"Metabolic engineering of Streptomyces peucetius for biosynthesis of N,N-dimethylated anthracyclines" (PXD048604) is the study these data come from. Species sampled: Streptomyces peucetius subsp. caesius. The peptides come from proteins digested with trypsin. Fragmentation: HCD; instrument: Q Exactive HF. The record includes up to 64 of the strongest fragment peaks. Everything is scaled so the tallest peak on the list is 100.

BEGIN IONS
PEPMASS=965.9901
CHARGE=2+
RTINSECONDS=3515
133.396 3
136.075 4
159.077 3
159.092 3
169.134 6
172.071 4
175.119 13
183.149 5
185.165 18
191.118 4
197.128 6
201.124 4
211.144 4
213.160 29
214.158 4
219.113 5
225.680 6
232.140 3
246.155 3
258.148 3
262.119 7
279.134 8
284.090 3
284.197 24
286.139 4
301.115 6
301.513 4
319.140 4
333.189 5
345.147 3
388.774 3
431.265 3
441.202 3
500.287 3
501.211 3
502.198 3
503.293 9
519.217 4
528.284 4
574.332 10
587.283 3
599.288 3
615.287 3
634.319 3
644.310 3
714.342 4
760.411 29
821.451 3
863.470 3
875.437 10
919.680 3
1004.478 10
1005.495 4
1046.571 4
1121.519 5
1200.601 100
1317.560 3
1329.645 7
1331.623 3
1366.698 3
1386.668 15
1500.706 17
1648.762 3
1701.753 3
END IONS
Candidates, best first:
* IVAFNGEPVEDWAGLSAR, very strong
Formula: C87H131N23O27 | Precursor mass error: +3.7 ppm | Matched intensity: 75% | Backbone bonds with an ion: 14 of 17 | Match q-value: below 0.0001 | Measured neutral mass: 1929.966 Da
Fragment ions: 1200.601 (y11+); 760.411 (y7+); 213.160 (b2+); 284.197 (b3+); 185.165 (a2+); 1500.706 (y14+); 1386.668 (y13+); 175.119 (y1+); 574.332 (y6+); 875.437 (y8+); 1004.478 (y9+); 503.293 (y5+); 262.119 (internal FN); 1329.645 (y12+); 301.115 (internal NGE); 197.128 (internal PV); 169.134 (internal PV-CO); 333.189 (y3+); 219.113 (internal AF); 201.124 (internal LS); 191.118 (internal AF-CO); 172.071 (internal NG); 528.284 (b5-NH3+); 714.342 (b7-NH3+); 319.140 (internal FNG); 246.155 (y2+); 441.202 (internal PVED); 159.092 (imm(W)); 159.077 (internal SA); 431.265 (b4+)